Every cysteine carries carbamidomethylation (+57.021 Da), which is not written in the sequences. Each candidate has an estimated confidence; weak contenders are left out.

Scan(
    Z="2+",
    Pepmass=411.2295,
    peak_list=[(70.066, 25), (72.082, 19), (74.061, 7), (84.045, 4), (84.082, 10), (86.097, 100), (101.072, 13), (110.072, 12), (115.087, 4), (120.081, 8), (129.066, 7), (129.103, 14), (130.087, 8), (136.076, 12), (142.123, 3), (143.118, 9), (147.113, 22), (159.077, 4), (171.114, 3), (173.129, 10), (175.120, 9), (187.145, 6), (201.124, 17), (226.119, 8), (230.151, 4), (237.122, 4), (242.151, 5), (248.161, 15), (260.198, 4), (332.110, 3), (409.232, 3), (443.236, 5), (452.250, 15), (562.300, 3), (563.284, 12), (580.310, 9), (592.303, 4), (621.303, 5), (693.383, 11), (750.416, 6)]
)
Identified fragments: 147.113 [y1 +K], 248.161 [y2 +T], 452.250 [y4 +GF], 580.310 [y5 +Q], 750.416 [y7 +GL], 129.066 [b2 +AG], 242.151 [b3 +L], 129.103 [y1-H2O], 130.087 [y1-NH3], 230.151 [y2-H2O], 562.300 [y5-H2O], 563.284 [y5-NH3], 101.072 [a2], 143.118 [int. GL-CO], 171.114 [int. GL], 74.061 [imm. T], 84.045 [imm. Q-NH3], 84.082 [imm. K-NH3], 86.097 [imm. L/I], 120.081 [imm. F]
Best hit: AGLQGFTK, probability 99%
PTMs: none
Elemental formula: C37H60N10O11
Explained intensity: 62%
Backbone bonds with an ion: 6 of 7
Order not fixed by the main ion series: G5-F6

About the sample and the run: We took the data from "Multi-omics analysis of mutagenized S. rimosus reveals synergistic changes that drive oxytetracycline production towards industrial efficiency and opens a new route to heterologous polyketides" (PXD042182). The sample was obtained from Streptomyces rimosus subsp. rimosus. Experimental condition: material: cells. Digestion protease: trypsin. Data were collected on Q Exactive HF. Peaks come from MaxQuant's processed lists, in which most multiply charged fragments are given as 1+.